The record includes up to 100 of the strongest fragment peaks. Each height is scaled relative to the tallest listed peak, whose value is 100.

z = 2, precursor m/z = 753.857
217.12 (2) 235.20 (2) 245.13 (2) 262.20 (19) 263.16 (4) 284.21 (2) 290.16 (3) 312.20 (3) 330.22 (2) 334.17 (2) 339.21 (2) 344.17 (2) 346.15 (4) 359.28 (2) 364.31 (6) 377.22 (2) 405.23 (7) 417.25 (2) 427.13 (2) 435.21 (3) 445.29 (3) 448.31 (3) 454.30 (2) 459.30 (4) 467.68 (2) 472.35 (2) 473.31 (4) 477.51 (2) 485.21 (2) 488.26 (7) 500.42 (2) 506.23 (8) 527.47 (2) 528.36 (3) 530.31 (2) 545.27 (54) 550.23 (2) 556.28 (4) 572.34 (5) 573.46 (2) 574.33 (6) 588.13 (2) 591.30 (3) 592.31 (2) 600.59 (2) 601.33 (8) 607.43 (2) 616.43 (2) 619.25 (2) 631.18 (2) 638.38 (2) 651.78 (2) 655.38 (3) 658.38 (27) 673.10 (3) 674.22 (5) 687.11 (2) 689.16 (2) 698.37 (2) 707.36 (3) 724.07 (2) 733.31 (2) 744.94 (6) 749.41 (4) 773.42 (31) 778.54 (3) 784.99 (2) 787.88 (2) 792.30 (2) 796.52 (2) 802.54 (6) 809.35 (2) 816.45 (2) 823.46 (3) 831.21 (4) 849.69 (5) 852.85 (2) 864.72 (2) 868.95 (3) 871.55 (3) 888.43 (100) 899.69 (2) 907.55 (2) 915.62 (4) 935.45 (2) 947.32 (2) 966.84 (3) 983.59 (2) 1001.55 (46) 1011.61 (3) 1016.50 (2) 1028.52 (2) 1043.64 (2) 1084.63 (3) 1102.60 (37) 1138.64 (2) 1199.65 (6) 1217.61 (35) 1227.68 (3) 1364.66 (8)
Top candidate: AAFDTIDDLPADSR 99%
PTMs: none
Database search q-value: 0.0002
Fragment assignments: 448.31: y4, 545.27: y5, 658.38: y6, 773.42: y7, 888.43: y8, 1001.55: y9, 1102.60: y10, 1217.61: y11, 1364.66: y12, 290.16: b3, 405.23: b4, 506.23: b5, 359.28: y3-H2O, 528.36: y5-NH3, 1084.63: y10-H2O, 1199.65: y11-H2O, 488.26: b5-H2O, 601.33: b6-H2O, 1227.68: b12-H2O, 591.30: a6, 262.20: y2 or a3, 744.94: precursor-H2O^2

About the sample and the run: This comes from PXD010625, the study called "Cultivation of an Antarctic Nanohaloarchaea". Experimental condition: run type: fraction series; organism: Candidatus Nanohaloarchaeum antarcticus with Halorubrum lacusprofundi (enrichment co-culture); material: cells (whole cell protein extract); extract: SDS-PAGE gel slice, in-gel trypsin digest; fraction: gel slice 52-95 kDa. Protease for the digest: trypsin. Acquired on Orbitrap Fusion Lumos. Fragments were measured at unit resolution, so match them within 0.5 m/z.